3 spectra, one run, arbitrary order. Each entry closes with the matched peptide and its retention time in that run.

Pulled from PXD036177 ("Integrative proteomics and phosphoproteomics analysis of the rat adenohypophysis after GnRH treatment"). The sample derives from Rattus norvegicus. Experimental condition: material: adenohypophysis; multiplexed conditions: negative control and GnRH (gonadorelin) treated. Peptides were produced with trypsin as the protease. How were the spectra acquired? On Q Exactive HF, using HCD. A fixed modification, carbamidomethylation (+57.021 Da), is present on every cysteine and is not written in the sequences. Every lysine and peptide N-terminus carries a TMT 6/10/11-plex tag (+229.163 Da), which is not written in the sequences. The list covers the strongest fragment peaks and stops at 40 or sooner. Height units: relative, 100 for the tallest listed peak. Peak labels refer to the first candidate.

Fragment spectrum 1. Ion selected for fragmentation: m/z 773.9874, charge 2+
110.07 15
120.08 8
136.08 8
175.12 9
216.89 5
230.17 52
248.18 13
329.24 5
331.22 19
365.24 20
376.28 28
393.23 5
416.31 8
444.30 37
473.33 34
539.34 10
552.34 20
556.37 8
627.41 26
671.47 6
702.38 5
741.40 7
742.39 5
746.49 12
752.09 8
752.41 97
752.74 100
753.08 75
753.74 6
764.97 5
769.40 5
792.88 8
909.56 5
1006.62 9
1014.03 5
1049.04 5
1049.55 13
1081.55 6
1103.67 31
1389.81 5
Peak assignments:
| m/z | ion |
|---|---|
| 136.08 | imm. Y |
| 230.17 | tag ion |
| 331.22 | b1+ |
| 376.28 | y1+ |
| 416.31 | a2+ |
| 444.30 | b2+ |
| 539.34 | y2+ |
| 552.34 | y8++ |
| 909.56 | b7+ |
| 1006.62 | y7+ |
| 1103.67 | y8+ |
Putative peptide: TLPPGTIVYK
ID confidence: 0.99
tR = 41.9 min

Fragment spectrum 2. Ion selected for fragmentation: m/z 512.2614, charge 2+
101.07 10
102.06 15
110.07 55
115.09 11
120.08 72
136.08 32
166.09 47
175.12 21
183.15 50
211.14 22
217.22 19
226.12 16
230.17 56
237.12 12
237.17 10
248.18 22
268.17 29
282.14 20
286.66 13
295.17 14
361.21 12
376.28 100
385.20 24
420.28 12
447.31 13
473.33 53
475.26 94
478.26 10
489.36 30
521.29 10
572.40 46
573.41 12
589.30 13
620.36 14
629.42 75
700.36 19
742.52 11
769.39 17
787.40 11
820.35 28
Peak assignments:
| m/z | ion |
|---|---|
| 101.07 | imm. Q |
| 120.08 | imm. F |
| 166.09 | y1+ |
| 230.17 | tag ion |
| 237.12 | y2+ |
| 361.21 | b1+ |
| 475.26 | b2+ |
| 700.36 | b4+ |
| 769.39 | b5-H2O+ |
| 787.40 | b5+ |
Putative peptide: MNPQSAF
ID confidence: 0.98
tR = 36.8 min

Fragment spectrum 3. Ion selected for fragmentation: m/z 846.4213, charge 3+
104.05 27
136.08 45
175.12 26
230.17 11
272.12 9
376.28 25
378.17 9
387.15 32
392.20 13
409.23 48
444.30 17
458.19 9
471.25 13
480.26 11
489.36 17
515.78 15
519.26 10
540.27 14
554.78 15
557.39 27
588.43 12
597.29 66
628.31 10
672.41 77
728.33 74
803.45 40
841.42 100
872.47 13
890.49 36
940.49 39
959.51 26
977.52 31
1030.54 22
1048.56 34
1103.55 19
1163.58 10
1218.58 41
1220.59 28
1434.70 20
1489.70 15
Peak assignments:
| m/z | ion |
|---|---|
| 104.05 | imm. M |
| 136.08 | imm. Y |
| 175.12 | y1+ |
| 230.17 | tag ion |
| 272.12 | int. N[+0.9840]GV |
| 378.17 | int. VDY |
| 387.15 | int. N[+0.9840]GVD |
| 392.20 | y3-NH3+ |
| 409.23 | y3+ |
| 444.30 | b2+ |
| 540.27 | y4+ |
| 557.39 | b3+ |
| 597.29 | y5+ |
| 672.41 | b4+ |
| 728.33 | y6+ |
| 803.45 | b5+ |
| 841.42 | y7+ |
| 872.47 | b6-H2O+ |
| 890.49 | b6+ |
| 940.49 | y8+ |
| 959.51 | b7-H2O+ |
| 977.52 | b7+ |
| 1030.54 | b8-H2O+ |
| 1048.56 | b8+ |
| 1103.55 | y9+ |
| 1163.58 | b9+ |
| 1218.58 | y10+ |
| 1220.59 | b10+ |
| 1434.70 | b12+ |
| 1489.70 | y13+ |
Putative peptide: TIIDMSSAN[+0.9840]GVDYVIMGMPHR
ID confidence: 0.98
tR = 49.0 min